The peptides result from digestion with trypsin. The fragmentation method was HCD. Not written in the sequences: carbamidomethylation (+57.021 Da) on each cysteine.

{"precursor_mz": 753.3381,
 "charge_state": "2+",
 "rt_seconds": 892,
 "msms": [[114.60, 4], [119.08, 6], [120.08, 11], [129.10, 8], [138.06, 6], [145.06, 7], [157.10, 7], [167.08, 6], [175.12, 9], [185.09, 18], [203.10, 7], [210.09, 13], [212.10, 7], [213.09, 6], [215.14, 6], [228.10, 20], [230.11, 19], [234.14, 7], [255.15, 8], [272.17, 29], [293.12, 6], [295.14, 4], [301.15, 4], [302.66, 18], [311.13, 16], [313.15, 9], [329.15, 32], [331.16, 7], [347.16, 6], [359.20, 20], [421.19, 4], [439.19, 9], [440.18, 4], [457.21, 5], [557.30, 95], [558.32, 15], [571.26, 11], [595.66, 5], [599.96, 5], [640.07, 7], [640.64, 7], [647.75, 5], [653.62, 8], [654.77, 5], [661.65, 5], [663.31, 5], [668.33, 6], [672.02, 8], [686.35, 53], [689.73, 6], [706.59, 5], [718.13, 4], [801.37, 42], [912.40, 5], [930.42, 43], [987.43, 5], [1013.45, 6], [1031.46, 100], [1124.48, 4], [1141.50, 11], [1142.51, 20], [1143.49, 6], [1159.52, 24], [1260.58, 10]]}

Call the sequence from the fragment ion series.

The 2+ precursor ion, m/z 753.3381, has neutral mass 1504.662 Da.

y ladder from the C-terminus, baseline water + proton = 19.018:
y1 175.12: +156.10 = R
y2 272.17: +97.05 = P
y3 359.20: +87.03 = S
y5 557.30: +198.10 = a gap that may be P + T (this step gives no order)
y6 686.35: +129.05 = E
y7 801.37: +115.02 = D
y8 930.42: +129.05 = E
y9 1031.46: +101.04 = T
y10 1159.52: +128.06 = Q
y11 1260.58: +101.06 = T
Gap between the last y ion and the whole peptide (MH+): 245.09 = a gap that may be M + N (this step gives no order)

b ladder (N-terminus first), start = proton (1.007):
b2 145.06: +144.05 = a gap that may be G + S (this step gives no order)
b4 347.16: +202.10 = a mass that would fit T + T

b 145.06 plus y 1260.58 differs from the neutral mass plus two protons by 101.04 = T

Combined: [144.05]TTQTEDE[198.10]SPR. These steps give only the mass of each gap.

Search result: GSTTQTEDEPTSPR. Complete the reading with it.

144.05 Da is GS, whose residues add up to 144.053.
198.10 Da is PT, whose residues add up to 198.100.
The peptide's calculated mass is 1504.664 Da.

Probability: 0.99
Ions assigned:
- b2, 145.06
- internal-SP-CO, 157.10
- internal-SP-H2O, 167.08
- y1, 175.12
- internal-SP, 185.09
- internal-TT, 203.10
- internal-TQ-H2O, 212.10
- b3-H2O, 228.10
- internal-TQ, 230.11
- y2-NH3, 255.15
- y2, 272.17
- internal-TTQ-H2O, 313.15
- b4-H2O, 329.15
- internal-TTQ, 331.16
- b4, 347.16
- y3, 359.20
- b5-H2O, 457.21
- y5, 557.30
- y10-H2O²⁺, 571.26
- y6-H2O, 668.33
- y6, 686.35
- y7, 801.37
- y8-H2O, 912.40
- y8, 930.42
- y9-H2O, 1013.45
- y9, 1031.46
- y10-H2O, 1141.50
- y10-NH3, 1142.51
- y10, 1159.52
- y11, 1260.58